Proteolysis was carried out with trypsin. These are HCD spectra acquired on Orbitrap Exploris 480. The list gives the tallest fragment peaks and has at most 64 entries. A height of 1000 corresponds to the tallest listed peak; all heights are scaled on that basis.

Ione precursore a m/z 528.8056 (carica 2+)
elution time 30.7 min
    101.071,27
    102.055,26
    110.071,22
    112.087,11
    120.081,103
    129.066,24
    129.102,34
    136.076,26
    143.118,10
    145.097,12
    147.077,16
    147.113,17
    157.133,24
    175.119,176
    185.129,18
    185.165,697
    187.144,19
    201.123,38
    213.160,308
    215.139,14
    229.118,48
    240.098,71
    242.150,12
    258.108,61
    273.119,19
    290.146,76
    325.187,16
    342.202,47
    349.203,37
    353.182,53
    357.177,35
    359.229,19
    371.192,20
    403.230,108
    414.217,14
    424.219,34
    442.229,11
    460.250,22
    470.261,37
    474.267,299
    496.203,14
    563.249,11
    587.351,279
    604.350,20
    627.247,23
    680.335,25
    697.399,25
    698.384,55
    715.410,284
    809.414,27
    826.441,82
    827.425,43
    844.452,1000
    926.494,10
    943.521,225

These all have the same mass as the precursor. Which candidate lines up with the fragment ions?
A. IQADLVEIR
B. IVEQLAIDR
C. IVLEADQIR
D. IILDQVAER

B, i.e. IVEQLAIDR. A count of matched b and y ions gives 3 for A, 11 for B, 4 for C and 3 for D.

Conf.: 0.99
Fragment assignments:
mz,ion
101.071,imm. Q
102.055,imm. E
112.087,imm. R-NH3
157.133,int LA-CO
175.119,y1
185.129,int LA
185.165,a2
201.123,int VE-CO
213.160,b2
229.118,int VE
240.098,int EQ-H2O
242.150,int QL
258.108,int EQ
273.119,y2-NH3
290.146,y2
342.202,b3
349.203,y6-H2O 2+
353.182,int EQL-H2O
357.177,int VEQ
371.192,int EQL
403.230,y3
414.217,y7-NH3 2+
442.229,int EQLA
470.261,b4
474.267,y4
587.351,y5
697.399,y6-H2O
698.384,y6-NH3
715.410,y6
826.441,y7-H2O
827.425,y7-NH3
844.452,y7
926.494,y8-NH3
943.521,y8